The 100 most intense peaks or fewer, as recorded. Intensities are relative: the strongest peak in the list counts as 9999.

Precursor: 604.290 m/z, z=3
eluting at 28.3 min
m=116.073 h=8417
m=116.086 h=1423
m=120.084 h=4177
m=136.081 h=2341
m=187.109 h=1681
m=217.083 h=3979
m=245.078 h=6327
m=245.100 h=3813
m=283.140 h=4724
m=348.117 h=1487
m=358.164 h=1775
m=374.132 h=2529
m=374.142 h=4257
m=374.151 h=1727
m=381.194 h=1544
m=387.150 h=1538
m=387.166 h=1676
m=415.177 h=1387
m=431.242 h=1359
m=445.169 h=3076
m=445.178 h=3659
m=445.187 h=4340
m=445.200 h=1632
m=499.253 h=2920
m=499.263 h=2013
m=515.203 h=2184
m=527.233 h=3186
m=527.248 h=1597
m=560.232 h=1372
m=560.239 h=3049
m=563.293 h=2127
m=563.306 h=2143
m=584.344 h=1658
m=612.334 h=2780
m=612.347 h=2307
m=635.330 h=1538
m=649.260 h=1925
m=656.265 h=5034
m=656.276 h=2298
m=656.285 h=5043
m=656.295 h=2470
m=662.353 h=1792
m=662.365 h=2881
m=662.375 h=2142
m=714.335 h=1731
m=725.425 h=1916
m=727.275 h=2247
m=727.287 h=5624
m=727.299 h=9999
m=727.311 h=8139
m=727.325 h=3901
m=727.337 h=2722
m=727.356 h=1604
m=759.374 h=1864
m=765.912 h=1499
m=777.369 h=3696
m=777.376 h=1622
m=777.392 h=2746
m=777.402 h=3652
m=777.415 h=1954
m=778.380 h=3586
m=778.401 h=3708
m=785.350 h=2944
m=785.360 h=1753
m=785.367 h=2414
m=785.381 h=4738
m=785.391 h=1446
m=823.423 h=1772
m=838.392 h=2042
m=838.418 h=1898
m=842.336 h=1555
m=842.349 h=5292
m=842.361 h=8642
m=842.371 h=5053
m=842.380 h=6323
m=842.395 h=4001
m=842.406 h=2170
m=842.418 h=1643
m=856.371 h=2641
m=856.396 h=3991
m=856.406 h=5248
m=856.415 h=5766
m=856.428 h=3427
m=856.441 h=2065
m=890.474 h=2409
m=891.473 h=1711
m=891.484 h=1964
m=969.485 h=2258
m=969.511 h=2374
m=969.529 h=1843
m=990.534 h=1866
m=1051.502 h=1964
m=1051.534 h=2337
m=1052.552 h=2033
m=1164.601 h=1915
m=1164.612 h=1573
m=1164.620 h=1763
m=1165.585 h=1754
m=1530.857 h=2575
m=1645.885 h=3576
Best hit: DEIGLDAAALPGQPM[Oxidation]EAP (0.99)
Molecular formula: C77H123N19O29S
Monoisotopic mass: 1809.8455 Da
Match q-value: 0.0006
Species: Homo sapiens
Stretches of unproven order: D1-E2, L5-A7, P11-Q13, P14-E16
Labelled peaks: y1 (116.07); y2 (187.11); a2 (217.08); b2 (245.08); b3 (358.16); b4 (415.18); y4-H2O (445.18); y5 (560.24); b7 (714.34); y7-H2O (727.31); b8 (785.37); b9-H2O (838.39); y8 (842.37); b9 (856.41); b10 (969.49)

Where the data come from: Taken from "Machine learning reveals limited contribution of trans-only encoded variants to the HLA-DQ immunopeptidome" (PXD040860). Origin (species): Homo sapiens. The sample: run type: fraction series; strain: IHW09090; material: HLA-homozygous B lymphoblastoid cells; medium: RPMI with 15% fetal bovine serum and sodium pyruvate; extract: HLA-DQ-bound peptides (SPVL3 antibody affinity eluate); fraction: RP-HPLC fraction 23. Sample preparation did not include digestion with a protease. Data acquired on TripleTOF 5600.